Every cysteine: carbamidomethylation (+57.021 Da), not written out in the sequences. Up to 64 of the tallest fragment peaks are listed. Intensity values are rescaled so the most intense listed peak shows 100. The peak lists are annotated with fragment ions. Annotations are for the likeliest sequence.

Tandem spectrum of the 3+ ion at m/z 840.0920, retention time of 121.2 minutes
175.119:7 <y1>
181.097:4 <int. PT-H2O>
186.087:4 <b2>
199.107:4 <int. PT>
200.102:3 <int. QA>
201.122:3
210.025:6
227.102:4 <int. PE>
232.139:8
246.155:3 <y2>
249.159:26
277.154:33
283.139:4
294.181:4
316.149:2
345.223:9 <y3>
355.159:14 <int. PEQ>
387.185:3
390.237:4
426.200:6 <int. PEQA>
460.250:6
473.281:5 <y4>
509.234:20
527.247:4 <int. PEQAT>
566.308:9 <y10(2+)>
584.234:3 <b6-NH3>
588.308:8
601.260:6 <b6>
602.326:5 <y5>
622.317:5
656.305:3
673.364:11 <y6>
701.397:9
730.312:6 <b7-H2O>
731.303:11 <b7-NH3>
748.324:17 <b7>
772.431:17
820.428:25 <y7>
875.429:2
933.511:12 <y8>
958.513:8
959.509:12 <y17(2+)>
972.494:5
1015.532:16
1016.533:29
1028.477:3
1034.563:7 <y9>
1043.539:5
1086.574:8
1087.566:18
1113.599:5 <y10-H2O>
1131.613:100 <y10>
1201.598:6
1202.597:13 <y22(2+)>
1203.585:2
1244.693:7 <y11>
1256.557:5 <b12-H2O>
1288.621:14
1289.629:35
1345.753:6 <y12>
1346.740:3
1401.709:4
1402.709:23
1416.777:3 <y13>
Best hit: NATDQAFPEQATLPTLFAEQVAR, probability 0.99
Monoisotopic mass: 2517.2500 Da
Matched intensity: 49%
Backbone bonds with an ion: 17 of 22

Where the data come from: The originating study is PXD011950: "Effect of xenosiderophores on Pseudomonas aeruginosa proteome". The sample originates from Pseudomonas aeruginosa PAO1. The sample: strain: PAO1; material: cell lysate; medium: iron-starvation medium. The digestion used trypsin. These spectra were measured on Q Exactive.